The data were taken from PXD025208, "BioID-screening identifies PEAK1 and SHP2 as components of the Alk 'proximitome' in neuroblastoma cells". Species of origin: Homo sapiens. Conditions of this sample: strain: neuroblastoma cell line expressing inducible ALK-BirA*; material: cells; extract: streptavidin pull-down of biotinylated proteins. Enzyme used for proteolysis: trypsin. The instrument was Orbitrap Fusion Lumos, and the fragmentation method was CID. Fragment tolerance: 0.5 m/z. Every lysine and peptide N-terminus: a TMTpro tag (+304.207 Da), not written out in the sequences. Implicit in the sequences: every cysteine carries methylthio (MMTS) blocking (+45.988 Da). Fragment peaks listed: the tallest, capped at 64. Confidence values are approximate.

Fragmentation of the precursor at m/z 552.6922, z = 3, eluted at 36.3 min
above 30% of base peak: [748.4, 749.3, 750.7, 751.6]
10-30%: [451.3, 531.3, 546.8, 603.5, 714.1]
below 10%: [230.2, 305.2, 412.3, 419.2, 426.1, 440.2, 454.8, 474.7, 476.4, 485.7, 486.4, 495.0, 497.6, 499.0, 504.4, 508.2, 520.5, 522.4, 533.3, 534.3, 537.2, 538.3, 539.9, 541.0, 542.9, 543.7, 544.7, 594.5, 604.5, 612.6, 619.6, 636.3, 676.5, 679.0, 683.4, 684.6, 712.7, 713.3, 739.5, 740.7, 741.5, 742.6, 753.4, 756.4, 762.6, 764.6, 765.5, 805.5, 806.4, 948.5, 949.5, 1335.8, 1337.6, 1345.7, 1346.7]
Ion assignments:
  451.3 y1 +K
  748.4 y4 +PTV
  805.5 y5 +G
  619.6 y6^2+ +K
  419.2 b1 +N
  426.1 b2^2+ +K
  454.8 b3^2+ +G
  603.5 b6^2+ +PTV
  533.3 y2-NH3
  546.8 prec-H2O^3+
  749.3 y4 M+1
  806.4 y5 M+1
Putative peptide: NKGPTVK, probability 0.80